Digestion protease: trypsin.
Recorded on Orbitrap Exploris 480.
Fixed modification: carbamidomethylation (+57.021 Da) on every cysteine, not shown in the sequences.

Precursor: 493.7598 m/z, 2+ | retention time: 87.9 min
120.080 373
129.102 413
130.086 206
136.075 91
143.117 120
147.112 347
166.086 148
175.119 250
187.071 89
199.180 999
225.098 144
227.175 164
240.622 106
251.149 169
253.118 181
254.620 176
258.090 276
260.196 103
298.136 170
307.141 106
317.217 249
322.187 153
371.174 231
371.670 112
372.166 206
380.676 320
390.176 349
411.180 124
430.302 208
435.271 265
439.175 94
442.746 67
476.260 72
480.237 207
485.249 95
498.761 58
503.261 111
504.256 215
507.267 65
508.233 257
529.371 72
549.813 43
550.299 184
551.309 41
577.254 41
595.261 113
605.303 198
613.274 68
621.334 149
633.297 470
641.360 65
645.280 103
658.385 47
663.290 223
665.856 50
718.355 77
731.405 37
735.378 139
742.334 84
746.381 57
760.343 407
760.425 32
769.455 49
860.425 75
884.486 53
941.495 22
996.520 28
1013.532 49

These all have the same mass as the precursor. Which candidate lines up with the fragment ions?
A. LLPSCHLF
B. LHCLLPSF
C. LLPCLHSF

Answer: C

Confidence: 99%
Assignments: imm(F) = 120.08, y1 = 166.09, a2 = 199.18, b2 = 227.18, y2 = 253.12, internal-LPC = 371.17, y6-H2O++ = 371.67, y3-H2O = 372.17, y6++ = 380.68, y3 = 390.18, internal-CLH = 411.18, parent-NH3++ = 485.25, y4 = 503.26, internal-PCLH = 508.23, internal-PCLHS = 595.26, y5-H2O = 645.28, y5 = 663.29, y6-H2O = 742.33, y6 = 760.34